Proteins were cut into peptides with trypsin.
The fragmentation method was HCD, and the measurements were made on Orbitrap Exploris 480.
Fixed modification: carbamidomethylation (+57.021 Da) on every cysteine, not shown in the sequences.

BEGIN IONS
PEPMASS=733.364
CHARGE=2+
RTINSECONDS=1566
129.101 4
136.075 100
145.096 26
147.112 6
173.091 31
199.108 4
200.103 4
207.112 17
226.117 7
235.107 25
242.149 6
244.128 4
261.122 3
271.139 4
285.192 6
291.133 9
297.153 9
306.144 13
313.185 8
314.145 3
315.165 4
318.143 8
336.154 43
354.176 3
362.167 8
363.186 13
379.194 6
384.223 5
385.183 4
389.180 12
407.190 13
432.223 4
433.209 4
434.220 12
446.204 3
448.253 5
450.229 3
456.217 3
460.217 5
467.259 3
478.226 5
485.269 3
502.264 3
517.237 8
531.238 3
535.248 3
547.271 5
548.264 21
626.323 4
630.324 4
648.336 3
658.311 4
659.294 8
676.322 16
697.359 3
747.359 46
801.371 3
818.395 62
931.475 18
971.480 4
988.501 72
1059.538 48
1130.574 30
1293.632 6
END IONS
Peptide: TAYAAGLAAQNASEK
How sure: high, 99%
Formula: C62H100N18O23
Theoretical neutral mass: 1464.7209 Da
Order taken from the database: T1-A2, S13-E14
Annotation:
y1-18 129.10
Y immonium 136.08
a2 145.10
y1 147.11
b2 173.09
int. AQ 200.10
int. AY-28 207.11
int. AY 235.11
int. AGL 242.15
int. AAQ 271.14
int. AYA 306.14
int. AAGL 313.19
int. AQN 314.15
b3-18 318.14
b3 336.15
y3 363.19
a4 379.19
int. LAAQ 384.22
int. AAQN 385.18
b4-18 389.18
b4 407.19
y4 434.22
a5 450.23
b5-18 460.22
b5 478.23
b6-18 517.24
y5-17 531.24
b6 535.25
y5 548.26
b7-18 630.32
b7 648.34
y6-18 658.31
y6-17 659.29
y6 676.32
y7 747.36
y8-17 801.37
y8 818.40
y9 931.48
y10-17 971.48
y10 988.50
y11 1059.54
y12 1130.57
y13 1293.63